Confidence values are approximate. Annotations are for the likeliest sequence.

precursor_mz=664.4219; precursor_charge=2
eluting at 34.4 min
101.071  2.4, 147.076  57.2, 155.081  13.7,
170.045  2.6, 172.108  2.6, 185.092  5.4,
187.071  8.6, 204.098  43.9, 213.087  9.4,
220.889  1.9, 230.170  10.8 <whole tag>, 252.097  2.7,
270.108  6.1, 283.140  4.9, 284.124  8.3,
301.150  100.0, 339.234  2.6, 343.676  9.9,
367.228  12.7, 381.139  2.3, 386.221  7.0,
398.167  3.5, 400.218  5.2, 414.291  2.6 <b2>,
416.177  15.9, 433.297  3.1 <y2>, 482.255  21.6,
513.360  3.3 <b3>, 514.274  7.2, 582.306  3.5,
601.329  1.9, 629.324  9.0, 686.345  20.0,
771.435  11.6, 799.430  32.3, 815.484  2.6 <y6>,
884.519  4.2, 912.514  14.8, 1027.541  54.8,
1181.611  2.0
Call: [TMT6plex]-IAVPVADGK[TMT6plex]
Chance of being right: 0.90
Other contenders: nothing close
Molecular formula: C55[13C]8H108N12[15N]2O16
Theoretical neutral mass: 1326.8277 Da
Precursor mass error: +1.2 ppm
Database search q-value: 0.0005
From protein: Iron-sulfur cluster carrier protein (DQK91_17290, A0A6P1ZEL3)
Residues whose order the peaks leave open: I1-A2, P4-D7, G8-K9
Probable second peptide in the scan: [TMT6plex]-HDFGLIDPGQ [z=2] - y1 147.076, y2 204.098, y3 301.150, y4 416.177, b2 482.255, b3 629.324, b4 686.345, b5 799.430, b6 912.514, b7 1027.541, b9 1181.611

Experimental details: In terms of species, the sample is from Oceanidesulfovibrio marinus. Protease used: trypsin. How were the spectra acquired? On Q Exactive Plus, using HCD.